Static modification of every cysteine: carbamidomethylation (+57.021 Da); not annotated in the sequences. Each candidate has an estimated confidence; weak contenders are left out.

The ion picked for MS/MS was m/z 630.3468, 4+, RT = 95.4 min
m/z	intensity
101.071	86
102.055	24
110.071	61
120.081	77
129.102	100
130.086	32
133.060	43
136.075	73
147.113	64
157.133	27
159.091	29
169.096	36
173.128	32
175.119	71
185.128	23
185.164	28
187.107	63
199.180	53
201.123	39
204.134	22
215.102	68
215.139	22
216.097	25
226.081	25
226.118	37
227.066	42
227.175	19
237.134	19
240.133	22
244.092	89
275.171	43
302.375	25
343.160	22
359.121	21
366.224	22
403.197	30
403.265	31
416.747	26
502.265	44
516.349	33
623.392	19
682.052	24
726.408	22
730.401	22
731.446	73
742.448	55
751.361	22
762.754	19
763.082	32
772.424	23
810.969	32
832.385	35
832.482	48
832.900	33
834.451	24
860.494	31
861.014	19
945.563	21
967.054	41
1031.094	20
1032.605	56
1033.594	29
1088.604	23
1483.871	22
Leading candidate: VDQDQNVVHPQLLSLTSQLKAGK
Reliability: confident, 99%
Theoretical neutral mass: 2517.3551 Da | Bonds covered: 16 of 22 | Stretches of unproven order: V1-D2, N6-V7, P10-L13, S17-Q18
Ions assigned:
* 147.113 = y1
* 204.134 = y2
* 275.171 = y3
* 403.265 = y4
* 516.349 = y5
* 731.446 = y7
* 366.224 = y7^2
* 832.482 = y8
* 416.747 = y8^2
* 945.563 = y9
* 1032.605 = y10
* 1483.871 = y14
* 742.448 = y14^2
* 810.969 = y15^2
* 860.494 = y16^2
* 967.054 = y18^2
* 1031.094 = y19^2
* 1088.604 = y20^2
* 215.102 = b2
* 343.160 = b3
* 772.424 = b21^3
* 129.102 = y1-H2O
* 130.086 = y1-NH3
* 187.107 = a2
* 359.121 = internal DQD
* 101.071 = Q immonium
* 110.071 = H immonium
* 1033.594 = y10+i

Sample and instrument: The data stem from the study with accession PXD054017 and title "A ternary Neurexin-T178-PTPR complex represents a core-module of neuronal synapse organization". The study's record names Mus musculus and Rattus norvegicus. Digestion was done with trypsin. Precursors were fragmented using HCD.